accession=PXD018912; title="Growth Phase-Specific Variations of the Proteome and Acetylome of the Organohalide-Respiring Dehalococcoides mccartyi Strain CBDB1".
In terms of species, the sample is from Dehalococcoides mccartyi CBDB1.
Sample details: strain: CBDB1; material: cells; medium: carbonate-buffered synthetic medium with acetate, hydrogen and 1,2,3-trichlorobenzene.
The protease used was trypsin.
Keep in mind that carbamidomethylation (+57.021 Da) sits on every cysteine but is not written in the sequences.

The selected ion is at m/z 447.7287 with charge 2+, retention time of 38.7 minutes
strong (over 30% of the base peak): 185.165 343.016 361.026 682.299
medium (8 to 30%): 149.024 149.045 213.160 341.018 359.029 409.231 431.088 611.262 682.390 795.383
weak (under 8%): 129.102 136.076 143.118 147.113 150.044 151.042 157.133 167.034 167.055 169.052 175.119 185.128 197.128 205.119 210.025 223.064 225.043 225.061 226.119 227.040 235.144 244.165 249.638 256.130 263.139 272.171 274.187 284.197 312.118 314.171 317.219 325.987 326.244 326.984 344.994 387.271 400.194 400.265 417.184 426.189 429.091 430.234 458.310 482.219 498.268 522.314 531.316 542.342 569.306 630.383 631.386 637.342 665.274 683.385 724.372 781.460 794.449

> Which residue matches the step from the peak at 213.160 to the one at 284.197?
gap=71.037; residue=alanine (A); residue mass=71.037

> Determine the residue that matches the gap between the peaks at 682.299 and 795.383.
The gap amounts to 113.084; the matching residue is leucine or isoleucine (L/I) at residue mass 113.084.

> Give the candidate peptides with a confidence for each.
VLAECFR
Certainty: very likely, 95%

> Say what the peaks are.
175.119 y1, 185.165 a2, 213.160 b2, 284.197 b3, 314.171 int LAE, 482.219 y3, 611.262 y4, 665.274 y5-NH3, 682.299 y5, 795.383 y6
Probably co-isolated: IVLAPEPR [z=2] - 272.171 y2, 326.244 b3, 498.268 y4, 569.306 y5, 682.390 y6, 781.460 y7